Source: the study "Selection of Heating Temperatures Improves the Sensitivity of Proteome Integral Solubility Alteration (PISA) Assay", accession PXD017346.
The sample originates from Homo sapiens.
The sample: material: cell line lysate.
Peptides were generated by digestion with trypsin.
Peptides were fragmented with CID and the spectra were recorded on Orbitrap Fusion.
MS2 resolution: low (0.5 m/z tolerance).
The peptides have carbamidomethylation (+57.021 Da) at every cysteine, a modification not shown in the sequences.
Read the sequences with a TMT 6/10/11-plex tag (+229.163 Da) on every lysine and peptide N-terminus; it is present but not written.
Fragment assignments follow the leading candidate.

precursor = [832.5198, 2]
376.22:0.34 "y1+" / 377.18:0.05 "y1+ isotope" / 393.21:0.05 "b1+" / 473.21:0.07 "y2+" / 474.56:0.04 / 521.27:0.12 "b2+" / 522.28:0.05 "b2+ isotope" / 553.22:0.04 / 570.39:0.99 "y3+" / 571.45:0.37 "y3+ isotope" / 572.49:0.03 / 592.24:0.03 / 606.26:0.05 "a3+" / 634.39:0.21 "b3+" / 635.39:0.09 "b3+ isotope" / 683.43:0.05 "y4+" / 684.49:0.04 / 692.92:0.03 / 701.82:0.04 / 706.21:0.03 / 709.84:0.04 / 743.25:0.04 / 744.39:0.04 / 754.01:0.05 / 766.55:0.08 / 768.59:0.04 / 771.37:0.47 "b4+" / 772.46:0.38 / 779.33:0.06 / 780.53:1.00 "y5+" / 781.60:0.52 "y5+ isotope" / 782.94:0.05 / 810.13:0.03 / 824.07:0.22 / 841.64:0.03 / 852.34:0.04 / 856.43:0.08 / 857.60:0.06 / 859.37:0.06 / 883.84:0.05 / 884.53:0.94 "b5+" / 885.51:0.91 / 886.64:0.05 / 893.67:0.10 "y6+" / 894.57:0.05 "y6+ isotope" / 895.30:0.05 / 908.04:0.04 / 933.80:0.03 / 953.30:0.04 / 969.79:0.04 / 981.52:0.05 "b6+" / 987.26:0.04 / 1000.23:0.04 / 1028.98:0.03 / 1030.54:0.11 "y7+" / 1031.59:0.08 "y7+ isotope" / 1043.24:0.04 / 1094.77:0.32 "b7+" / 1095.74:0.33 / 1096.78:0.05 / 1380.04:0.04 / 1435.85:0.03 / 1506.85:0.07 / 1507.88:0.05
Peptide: YQIHIPLPPK
Confidence: 99%
Modifications: only the fixed ones
Molecular formula: C75[13C]8H132N16[15N]2O17
Mass error: +1.4 ppm
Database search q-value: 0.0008
Source protein: 26S proteasome regulatory subunit 7 (PSMC2, P35998)
Residues: 147-156
Protein's organism: Homo sapiens
Order not shown by the fragments: none